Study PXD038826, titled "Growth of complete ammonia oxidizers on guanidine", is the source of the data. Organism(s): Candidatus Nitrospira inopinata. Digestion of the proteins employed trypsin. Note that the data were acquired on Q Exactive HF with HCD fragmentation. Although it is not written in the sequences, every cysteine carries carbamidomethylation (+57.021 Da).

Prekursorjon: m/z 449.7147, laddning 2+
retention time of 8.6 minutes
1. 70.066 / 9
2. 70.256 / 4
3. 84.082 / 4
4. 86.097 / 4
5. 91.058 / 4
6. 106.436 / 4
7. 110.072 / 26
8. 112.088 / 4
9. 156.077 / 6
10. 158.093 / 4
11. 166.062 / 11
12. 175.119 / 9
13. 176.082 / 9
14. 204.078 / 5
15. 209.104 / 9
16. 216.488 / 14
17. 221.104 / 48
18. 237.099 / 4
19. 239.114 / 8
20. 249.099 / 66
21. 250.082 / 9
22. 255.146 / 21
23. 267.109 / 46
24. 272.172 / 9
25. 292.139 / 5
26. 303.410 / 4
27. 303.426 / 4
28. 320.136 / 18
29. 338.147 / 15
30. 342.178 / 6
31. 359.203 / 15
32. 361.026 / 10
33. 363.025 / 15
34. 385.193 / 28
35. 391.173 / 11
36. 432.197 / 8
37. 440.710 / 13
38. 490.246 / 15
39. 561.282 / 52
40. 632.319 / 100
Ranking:
1) EHAAMSPR 99%
Modifications: none | Calculated mass: 897.4127 Da | Error: +2.4 ppm | Matched intensity: 74% | Bonds covered: 7 of 7 | From protein: Aconitate hydratase A (acnA, A0A0S4KU51) | Location: 644-651 | Taxon: Candidatus Nitrospira | Measured neutral mass: 897.415 Da
Peak identities: 175.12 (y1), 272.17 (y2), 359.20 (y3), 490.25 (y4), 561.28 (y5), 632.32 (y6), 385.19 (y7++), 267.11 (b2), 338.15 (b3), 158.09 (y1-NH3), 255.15 (y2-NH3), 342.18 (y3-NH3), 249.10 (b2-H2O), 320.14 (b3-H2O), 391.17 (b4-H2O), 239.11 (a2), 440.71 (parent-H2O++), 209.10 (internal HA), 70.07 (imm(P)), 110.07 (imm(H)), 112.09 (imm(R-NH3))